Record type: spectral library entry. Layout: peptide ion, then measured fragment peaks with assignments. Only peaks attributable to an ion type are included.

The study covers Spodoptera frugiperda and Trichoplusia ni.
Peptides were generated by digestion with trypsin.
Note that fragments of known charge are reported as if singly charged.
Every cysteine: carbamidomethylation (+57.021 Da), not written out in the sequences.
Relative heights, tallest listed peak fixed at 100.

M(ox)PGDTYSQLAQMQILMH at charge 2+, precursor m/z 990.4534
110.072 70 immonium H
136.076 13 immonium Y
156.077 100 y1
181.097 14 b2-CH4SO
200.103 8 internal AQ
216.098 6 internal SQ
238.118 5 b3-CH4SO
242.150 4 internal QL
245.095 11 b2
260.106 11 internal QM
269.106 9 y2-H2O
270.108 19 internal PGD
287.117 37 y2
313.188 4 internal QLA
353.146 19 b4-CH4SO
373.190 5 internal MQI
388.164 6 internal QMQ
400.201 21 y3
417.142 6 b4
486.277 5 internal MQIL
500.179 4 b5-H2O
513.284 9 y4
518.191 4 b5
624.322 4 y5-NH3
641.326 5 y11-H2O++
772.383 9 y6
896.335 5 b8
945.435 7 b9-CH4SO
971.478 16 y8
1009.426 5 b9
1016.462 5 b10-CH4SO
1062.446 4 b10-H2O
1080.461 8 b10
1084.560 7 y9
1299.652 6 y11
Chance of being right: 98%